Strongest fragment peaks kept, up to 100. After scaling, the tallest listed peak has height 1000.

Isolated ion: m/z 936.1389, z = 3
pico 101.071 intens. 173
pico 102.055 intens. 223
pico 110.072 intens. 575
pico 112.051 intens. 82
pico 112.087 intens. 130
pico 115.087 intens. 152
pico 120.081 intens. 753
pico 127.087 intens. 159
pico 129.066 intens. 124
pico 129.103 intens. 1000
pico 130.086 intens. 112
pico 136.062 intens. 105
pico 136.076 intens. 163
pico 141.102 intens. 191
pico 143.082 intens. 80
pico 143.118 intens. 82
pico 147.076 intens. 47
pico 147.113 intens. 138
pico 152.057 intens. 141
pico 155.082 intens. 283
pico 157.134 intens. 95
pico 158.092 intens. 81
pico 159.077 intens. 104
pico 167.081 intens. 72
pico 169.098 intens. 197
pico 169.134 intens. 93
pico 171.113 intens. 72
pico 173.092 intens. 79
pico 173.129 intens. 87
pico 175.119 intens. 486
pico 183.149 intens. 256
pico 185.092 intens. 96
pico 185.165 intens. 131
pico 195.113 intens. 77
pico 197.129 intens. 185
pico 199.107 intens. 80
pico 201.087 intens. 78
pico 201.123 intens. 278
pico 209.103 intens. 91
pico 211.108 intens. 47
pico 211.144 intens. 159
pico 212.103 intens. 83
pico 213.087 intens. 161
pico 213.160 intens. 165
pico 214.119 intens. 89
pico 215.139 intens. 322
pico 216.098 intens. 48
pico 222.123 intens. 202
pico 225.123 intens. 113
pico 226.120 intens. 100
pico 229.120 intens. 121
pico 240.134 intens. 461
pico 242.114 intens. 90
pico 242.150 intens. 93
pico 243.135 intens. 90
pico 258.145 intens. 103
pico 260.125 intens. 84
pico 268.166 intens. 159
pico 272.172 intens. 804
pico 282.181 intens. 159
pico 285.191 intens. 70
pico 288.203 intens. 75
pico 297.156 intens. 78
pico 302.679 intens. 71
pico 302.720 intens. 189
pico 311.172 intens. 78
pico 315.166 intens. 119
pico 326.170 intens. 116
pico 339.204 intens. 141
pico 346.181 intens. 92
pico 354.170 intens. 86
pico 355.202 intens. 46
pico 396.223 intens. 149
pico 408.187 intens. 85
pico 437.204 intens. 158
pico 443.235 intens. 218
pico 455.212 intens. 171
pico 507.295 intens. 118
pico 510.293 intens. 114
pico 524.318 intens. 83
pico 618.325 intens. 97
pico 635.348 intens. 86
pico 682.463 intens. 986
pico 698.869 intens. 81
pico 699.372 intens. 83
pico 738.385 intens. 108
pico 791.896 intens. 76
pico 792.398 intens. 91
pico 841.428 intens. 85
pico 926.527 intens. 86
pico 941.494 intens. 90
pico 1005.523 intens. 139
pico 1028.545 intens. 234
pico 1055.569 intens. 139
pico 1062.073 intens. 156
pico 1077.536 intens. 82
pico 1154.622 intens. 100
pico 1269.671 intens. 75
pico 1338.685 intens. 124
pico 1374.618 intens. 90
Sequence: EKGPLQPALLDAHS[+79.9663]DVEEDPLALLR
Probability correct: 99%
Calculated mass: 2805.3950 Da
Matched intensity: 35%
Cleavages seen: 11 of 24
Protein match: ATP-dependent RNA helicase dbp-4 (dbp-4, Q7RZ35)
Protein's organism: Neurospora crassa
Ions assigned: 101.07 = Imm-Q, 102.06 = a1, 110.07 = Imm-H, 112.09 = Imm-R-NH3, 158.09 = y1-NH3, 175.12 = y1, 240.13 = b2-H2O, 258.15 = b2, 268.17 = internal GPL, 282.18 = internal PAL, 288.20 = y2, 297.16 = b3-H2O, 315.17 = b3, 326.17 = internal DPL, 339.20 = internal PLQ, 396.22 = internal GPLQ, 455.21 = internal EDPL, 507.30 = b5-H2O, 510.29 = internal PALLD, 524.32 = b10(2+), 635.35 = y11(2+), 682.46 = y6, 738.39 = y13-H3PO4(2+), 926.53 = y8, 1028.55 = y19-H3PO4(2+), 1055.57 = y9, 1077.54 = y19(2+), 1154.62 = y10, 1269.67 = y11, 1338.69 = y12-H3PO4

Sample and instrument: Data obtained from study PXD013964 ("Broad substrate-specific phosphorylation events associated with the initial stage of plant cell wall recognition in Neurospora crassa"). Source species: Neurospora crassa. Experimental condition: strain: FGSC 2489; genotype: wild type; medium: Vogel's salts, pre-grown on 2% sucrose; treatment: D-glucose; dose: 2 mM; time: 2 minute; extract: IMAC phosphopeptide enrichment. The enzyme used for digestion was trypsin. The data come from Q Exactive.